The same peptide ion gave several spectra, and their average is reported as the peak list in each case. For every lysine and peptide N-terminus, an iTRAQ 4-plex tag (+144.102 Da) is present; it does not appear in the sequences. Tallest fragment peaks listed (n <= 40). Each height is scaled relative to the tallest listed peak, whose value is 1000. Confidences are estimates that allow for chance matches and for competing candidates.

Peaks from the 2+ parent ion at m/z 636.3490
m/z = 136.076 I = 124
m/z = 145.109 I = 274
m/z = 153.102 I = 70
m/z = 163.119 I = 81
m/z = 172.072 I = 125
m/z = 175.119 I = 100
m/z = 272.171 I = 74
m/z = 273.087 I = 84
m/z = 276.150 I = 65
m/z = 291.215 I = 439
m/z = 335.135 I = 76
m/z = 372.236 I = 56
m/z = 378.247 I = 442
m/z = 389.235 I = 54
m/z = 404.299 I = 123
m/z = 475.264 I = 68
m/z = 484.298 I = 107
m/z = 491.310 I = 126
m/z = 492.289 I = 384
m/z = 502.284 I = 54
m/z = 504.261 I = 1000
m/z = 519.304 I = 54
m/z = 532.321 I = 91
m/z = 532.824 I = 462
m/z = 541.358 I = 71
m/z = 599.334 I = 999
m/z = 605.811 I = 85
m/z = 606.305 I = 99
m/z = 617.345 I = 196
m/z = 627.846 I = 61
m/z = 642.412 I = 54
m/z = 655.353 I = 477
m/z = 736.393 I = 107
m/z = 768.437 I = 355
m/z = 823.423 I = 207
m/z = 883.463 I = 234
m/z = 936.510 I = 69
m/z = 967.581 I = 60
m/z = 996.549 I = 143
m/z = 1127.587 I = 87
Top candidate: MIDLYNSK (confidence 0.99)
Intensity explained: 67%
Bonds covered: 7 of 7
Order taken from the database: none
Explained peaks: 136.076: immonium Y, 145.109: cleaved tag, 276.150: b1, 291.215: y1, 378.247: y2, 389.235: b2, 475.264: y3-NH3, 492.289: y3, 504.261: b3, 599.334: b4-H2O, 617.345: b4, 655.353: y4, 768.437: y5, 883.463: y6, 996.549: y7

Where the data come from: Taxon: Plasmodium falciparum. Peptides were fragmented with HCD.